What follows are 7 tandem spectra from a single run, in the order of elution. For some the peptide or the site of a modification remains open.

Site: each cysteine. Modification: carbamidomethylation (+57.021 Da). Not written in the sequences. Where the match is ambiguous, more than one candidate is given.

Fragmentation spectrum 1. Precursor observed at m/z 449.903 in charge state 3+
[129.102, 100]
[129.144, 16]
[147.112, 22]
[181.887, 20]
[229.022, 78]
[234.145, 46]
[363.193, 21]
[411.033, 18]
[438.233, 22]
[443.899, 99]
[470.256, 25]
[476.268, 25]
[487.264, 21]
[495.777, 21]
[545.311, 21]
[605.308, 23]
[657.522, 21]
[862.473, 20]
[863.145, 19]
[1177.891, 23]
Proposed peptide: EEVKKEELESK
How sure: confident, 99%
Mods: none | Chemical formula: C57H98N14O23 | Monoisotopic mass: 1346.6929 Da | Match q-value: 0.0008 | From protein: Calmodulin-regulated spectrin-associated protein 2 (CAMSAP2, Q08AD1) | Residues whose order the peaks leave open: K4-E6
Fragment annotation: [(147.112, "y1"), (234.145, "y2"), (363.193, "y3"), (476.268, "y4"), (605.308, "y5"), (495.777, "y8 2+"), (545.311, "y9 2+"), (129.102, "y1-H2O"), (487.264, "y8-NH3 2+"), (443.899, "parent-H2O 3+")]

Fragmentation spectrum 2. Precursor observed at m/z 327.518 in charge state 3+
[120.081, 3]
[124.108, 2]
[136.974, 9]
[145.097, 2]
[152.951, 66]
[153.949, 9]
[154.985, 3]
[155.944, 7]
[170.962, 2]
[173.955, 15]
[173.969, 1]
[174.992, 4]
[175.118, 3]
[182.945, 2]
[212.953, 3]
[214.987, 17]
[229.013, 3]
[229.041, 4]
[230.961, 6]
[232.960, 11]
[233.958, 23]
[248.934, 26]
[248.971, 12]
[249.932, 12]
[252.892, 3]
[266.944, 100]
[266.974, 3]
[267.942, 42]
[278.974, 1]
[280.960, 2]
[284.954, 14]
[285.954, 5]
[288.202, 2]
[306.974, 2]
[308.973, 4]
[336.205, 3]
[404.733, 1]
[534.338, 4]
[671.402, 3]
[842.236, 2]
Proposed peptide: TAHHFVIR
How sure: fairly confident, 90%
Mods: none | Chemical formula: C45H69N15O10 | Monoisotopic mass: 979.5352 Da | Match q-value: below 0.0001 | From protein: Hamartin (TSC1, Q92574) | Residues whose order the peaks leave open: T1-A2, F5-V6
Fragment annotation: [(175.118, "y1"), (288.202, "y2"), (534.338, "y4"), (671.402, "y5"), (336.205, "y5 2+"), (404.733, "y6 2+"), (145.097, "a2"), (120.081, "F immonium")]

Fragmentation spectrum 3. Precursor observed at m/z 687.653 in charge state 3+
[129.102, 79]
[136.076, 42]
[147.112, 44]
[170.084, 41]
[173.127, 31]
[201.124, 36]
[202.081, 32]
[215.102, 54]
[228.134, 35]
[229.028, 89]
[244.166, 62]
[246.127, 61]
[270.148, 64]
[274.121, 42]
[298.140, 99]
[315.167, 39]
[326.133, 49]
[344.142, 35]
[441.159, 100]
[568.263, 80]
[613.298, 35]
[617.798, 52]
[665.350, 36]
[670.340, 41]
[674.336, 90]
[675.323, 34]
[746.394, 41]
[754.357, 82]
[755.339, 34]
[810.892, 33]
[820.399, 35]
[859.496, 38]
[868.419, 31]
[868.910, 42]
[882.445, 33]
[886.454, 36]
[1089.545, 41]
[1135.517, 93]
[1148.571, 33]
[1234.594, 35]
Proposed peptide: [-17.0265]-QDVDLCLVSSCEYKHPK
How sure: confident, 99%
Mods: cyclisation to pyroglutamate on the N-terminus | Chemical formula: C88H137N23O30S2 | Monoisotopic mass: 2059.9343 Da | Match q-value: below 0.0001 | From protein: Microtubule-associated protein 1B (MAP1B, P46821) | Residues whose order the peaks leave open: Q1-V3, S9-H15
Fragment annotation: [(147.112, "y1"), (244.166, "y2"), (1135.517, "y9"), (568.263, "y9 2+"), (1234.594, "y10"), (617.798, "y10 2+"), (674.336, "y11 2+"), (754.357, "y12 2+"), (810.892, "y13 2+"), (868.419, "y14 2+"), (326.133, "b3"), (441.159, "b4"), (129.102, "y1-H2O"), (298.140, "a3"), (215.102, "int(DV)"), (246.127, "int(LC-CO)"), (274.121, "int(LC)"), (136.076, "Y immonium")]

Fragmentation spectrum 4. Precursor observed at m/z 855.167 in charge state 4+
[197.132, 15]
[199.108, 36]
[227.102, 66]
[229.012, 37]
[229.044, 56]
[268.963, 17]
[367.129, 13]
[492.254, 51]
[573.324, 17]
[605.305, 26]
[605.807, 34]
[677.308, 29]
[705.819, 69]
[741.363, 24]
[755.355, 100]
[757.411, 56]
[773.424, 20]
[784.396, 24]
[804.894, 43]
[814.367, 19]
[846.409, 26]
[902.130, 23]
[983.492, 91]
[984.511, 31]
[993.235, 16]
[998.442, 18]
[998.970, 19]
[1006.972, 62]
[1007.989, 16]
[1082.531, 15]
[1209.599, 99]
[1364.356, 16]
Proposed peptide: RAPQAFEHSDVDGVVTSTDPVPEPEPSPLESK
How sure: fairly confident, 90%
Mods: none | Chemical formula: C148H229N39O54 | Monoisotopic mass: 3416.6372 Da | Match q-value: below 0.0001 | From protein: Junctional cadherin 5-associated protein (JCAD, Q9P266) | Residues whose order the peaks leave open: R1-D12, T16-D19, P20-V21, P22-E23, P24-E25, P26-S27, P28-K32
Fragment annotation: [(573.324, "y5"), (757.411, "y7"), (983.492, "y9"), (492.254, "y9 2+"), (1209.599, "y11"), (605.305, "y11 2+"), (677.308, "b12 2+"), (705.819, "b13 2+"), (755.355, "b14 2+"), (804.894, "b15 2+"), (1006.972, "b19 2+"), (846.409, "b16-H2O 2+"), (998.442, "b19-NH3 2+"), (199.108, "int(PE-CO)"), (227.102, "int(PE)"), (605.807, "y11 2+ M+1")]

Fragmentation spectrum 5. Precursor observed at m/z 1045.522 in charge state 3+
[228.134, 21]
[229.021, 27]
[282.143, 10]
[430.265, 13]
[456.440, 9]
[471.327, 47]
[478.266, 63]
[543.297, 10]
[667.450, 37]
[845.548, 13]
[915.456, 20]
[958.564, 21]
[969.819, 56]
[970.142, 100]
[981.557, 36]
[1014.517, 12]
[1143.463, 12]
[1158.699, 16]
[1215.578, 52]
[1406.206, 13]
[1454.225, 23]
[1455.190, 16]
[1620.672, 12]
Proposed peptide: VQPPSPVPPGADVSDSSDDESIYQPVPVKK
How sure: tentative, 60%
Fragment annotation: [(471.327, "y4"), (667.450, "y6"), (958.564, "y8"), (1158.699, "y10"), (1215.578, "y23 2+"), (1454.225, "y28 2+"), (969.819, "y28 3+"), (228.134, "b2"), (282.143, "int(PPS)"), (478.266, "int(PPSPV)")]

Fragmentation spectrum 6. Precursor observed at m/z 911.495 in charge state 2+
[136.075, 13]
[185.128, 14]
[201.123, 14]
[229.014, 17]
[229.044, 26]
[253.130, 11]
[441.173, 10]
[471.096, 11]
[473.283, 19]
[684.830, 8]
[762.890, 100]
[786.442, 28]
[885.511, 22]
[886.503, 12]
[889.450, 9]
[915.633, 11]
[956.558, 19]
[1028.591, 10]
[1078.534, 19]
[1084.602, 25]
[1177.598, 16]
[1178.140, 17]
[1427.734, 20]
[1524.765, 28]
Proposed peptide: LALPGGGGDGAAVAEIGALGR
How sure: fairly confident, 90%
Mods: none | Chemical formula: C78H132N24O26 | Monoisotopic mass: 1820.9745 Da | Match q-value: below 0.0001 | From protein: Zinc finger and BTB domain-containing protein 4 (ZBTB4, Q9P1Z0) | Residues whose order the peaks leave open: L1-A2, G5-D9, G10-A11, A14-I16, G17-R21
Fragment annotation: [(473.283, "y5"), (786.442, "y8"), (885.511, "y9"), (956.558, "y10"), (1084.602, "y12"), (1427.734, "y17"), (1524.765, "y18"), (762.890, "y18 2+"), (185.128, "b2"), (441.173, "int(PGGGGD)")]

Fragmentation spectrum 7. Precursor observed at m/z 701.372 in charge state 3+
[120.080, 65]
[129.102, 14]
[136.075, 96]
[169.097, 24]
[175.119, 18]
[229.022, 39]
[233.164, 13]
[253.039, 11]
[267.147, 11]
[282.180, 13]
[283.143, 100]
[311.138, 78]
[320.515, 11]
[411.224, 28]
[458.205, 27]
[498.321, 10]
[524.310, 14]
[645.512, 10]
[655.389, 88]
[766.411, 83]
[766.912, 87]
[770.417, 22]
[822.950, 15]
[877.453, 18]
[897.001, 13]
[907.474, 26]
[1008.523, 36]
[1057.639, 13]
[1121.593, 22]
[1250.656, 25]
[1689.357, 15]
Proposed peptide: YFFLPAIELTHDPVANVR
How sure: confident, 99%
Mods: none | Chemical formula: C100H148N24O26 | Monoisotopic mass: 2101.0997 Da | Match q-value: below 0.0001 | From protein: Serine/threonine-protein phosphatase 4 regulatory subunit 4 (PPP4R4, Q6NUP7) | Residues whose order the peaks leave open: Y1-F2, P5-I7, P13-V17
Fragment annotation: [(175.119, "y1"), (655.389, "y6"), (770.417, "y7"), (907.474, "y8"), (1008.523, "y9"), (1121.593, "y10"), (1250.656, "y11"), (766.411, "y14 2+"), (822.950, "y15 2+"), (311.138, "b2"), (458.205, "b3"), (283.143, "a2"), (169.097, "int(PA)"), (282.180, "int(LPA)"), (411.224, "int(PAIE)"), (524.310, "int(PAIEL)"), (120.080, "F immonium"), (136.075, "Y immonium"), (766.912, "y14 2+ M+1")]

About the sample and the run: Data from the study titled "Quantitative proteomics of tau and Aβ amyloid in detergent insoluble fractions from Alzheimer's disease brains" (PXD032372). The analysed material came from Homo sapiens. The sample: material: frontal cortex; clinical group: Alzheimer's disease. Digested with trypsin. Instrument and fragmentation method: Orbitrap Eclipse, HCD.